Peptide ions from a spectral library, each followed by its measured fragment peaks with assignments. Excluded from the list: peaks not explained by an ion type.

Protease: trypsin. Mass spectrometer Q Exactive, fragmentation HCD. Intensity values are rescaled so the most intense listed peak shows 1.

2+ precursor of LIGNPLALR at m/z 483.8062
86.097   1.00 immonium L/I
740.436   0.86 y7
199.179   0.80 a2
569.374   0.38 y5
70.066   0.30 immonium P
227.174   0.20 b2
175.118   0.13 y1
285.191   0.12 y5^2
853.523   0.05 y8
288.201   0.05 y2
359.237   0.04 y3
183.149   0.04 internal-PL-CO
143.117   0.03 internal-IG-CO
285.154   0.03 internal-IGN
211.143   0.03 internal-PL
284.196   0.03 b3
325.185   0.03 internal-NPL
398.237   0.03 b4
171.112   0.03 internal-IG
370.243   0.02 a4
472.320   0.01 y4
342.212   0.01 y6^2
87.055   0.01 immonium N
723.408   0.01 y7-NH3
Certainty: high

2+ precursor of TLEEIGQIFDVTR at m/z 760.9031
935.490   1.00 y8
187.143   0.67 a2
215.138   0.48 b2
473.222   0.35 b4
1048.573   0.32 y9
637.327   0.31 y5
120.080   0.27 immonium F
259.091   0.25 internal-EE
1306.658   0.24 y11
750.412   0.24 y6
1177.616   0.23 y10
344.180   0.21 b3
175.118   0.15 y1
878.471   0.13 y7
201.122   0.12 internal-VT
375.234   0.12 y3
490.260   0.12 y4
173.128   0.11 internal-VT-CO
372.177   0.11 internal-LEE
455.212   0.10 b4-H2O
276.165   0.09 y2
326.169   0.08 b3-H2O
243.132   0.08 internal-LE
299.170   0.07 internal-IGQ
918.464   0.06 y8-NH3
568.297   0.06 b5-H2O
586.303   0.06 b5
197.127   0.06 b2-H2O
241.080   0.05 internal-EE-H2O
186.087   0.04 internal-GQ
231.095   0.04 internal-EE-CO
Certainty: fairly high